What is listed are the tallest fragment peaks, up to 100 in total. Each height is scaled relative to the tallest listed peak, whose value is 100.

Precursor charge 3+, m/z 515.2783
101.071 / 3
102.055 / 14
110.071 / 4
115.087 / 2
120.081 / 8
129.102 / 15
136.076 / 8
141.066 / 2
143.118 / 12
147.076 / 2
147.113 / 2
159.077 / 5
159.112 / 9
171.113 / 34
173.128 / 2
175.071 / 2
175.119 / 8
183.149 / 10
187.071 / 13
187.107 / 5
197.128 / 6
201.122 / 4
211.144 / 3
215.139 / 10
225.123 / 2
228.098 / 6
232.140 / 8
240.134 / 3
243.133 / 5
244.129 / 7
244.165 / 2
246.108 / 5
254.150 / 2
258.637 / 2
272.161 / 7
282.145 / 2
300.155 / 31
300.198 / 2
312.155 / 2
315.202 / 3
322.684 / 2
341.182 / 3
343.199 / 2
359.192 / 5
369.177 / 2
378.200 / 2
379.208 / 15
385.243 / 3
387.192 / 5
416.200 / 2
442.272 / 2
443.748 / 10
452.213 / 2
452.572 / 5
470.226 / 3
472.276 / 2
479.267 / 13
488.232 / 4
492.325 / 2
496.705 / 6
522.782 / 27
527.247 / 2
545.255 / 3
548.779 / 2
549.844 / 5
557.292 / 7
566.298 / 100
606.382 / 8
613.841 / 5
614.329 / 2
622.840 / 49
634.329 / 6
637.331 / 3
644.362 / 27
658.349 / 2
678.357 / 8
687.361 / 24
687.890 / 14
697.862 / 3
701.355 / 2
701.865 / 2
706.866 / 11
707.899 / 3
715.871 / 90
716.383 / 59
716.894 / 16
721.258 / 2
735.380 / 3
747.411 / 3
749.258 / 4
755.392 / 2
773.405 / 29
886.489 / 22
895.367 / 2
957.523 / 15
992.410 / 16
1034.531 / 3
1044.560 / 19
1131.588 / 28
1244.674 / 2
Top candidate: LGEISSALEKHFGR
Match confidence: confident, 99%
PTMs: none
Explained intensity: 70%
Bonds covered: 13 of 13
Protein match: methylmalonyl-CoA mutase (Amuc_1983, B2UNS8)
Organism: Akkermansia muciniphila
Measured neutral mass: 1542.813 Da
Specificity: one end was not made by the enzyme
Identified fragments:
y(10)²⁺	566.30
y(13)²⁺	715.87
y(11)²⁺	622.84
b(2)	171.11
b(3)	300.16
y(6)	773.41
y(10)	1131.59
y(9)²⁺	522.78
y(5)	644.36
y(12)²⁺	687.36
y(7)	886.49
y(9)	1044.56
y(8)	957.52
y(3)	379.21
immonium E	102.06
y(8)²⁺	479.27
int(GE)	187.07
a(2)	143.12
y(13)-H2O²⁺	706.87
y(7)²⁺	443.75
int(EI-CO)	215.14
y(12)-H2O²⁺	678.36
immonium F	120.08
y(1)	175.12
y(2)	232.14
a(3)	272.16
y(10)-H2O²⁺	557.29
int(SSA-H2O)	228.10
int(SSA)	246.11
y(11)-H2O²⁺	613.84
int(SA)	159.08
int(ISSA)	359.19
int(EI)	243.13
immonium H	110.07
int(IS)	201.12
y(4)²⁺	258.64
y(6)-H2O²⁺	378.20
y(6)-H2O	755.39
y(11)-NH3²⁺	614.33
y(11)	1244.67
int(SA-H2O)	141.07
y(5)²⁺	322.68
int(IS-CO)	173.13
int(EI-H2O)	225.12
int(SS)	175.07
int(SS-CO)	147.08
b(3)-H2O	282.15

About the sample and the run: The analysed material came from Akkermansia muciniphila ATCC BAA-835. Sample conditions: strain: MucT (ATCC BAA-835); material: cells; medium: basal medium; treatment: vehicle control; time: 21 h. Enzyme used for proteolysis: trypsin. The instrument was Orbitrap Exploris 480, and the fragmentation method was HCD.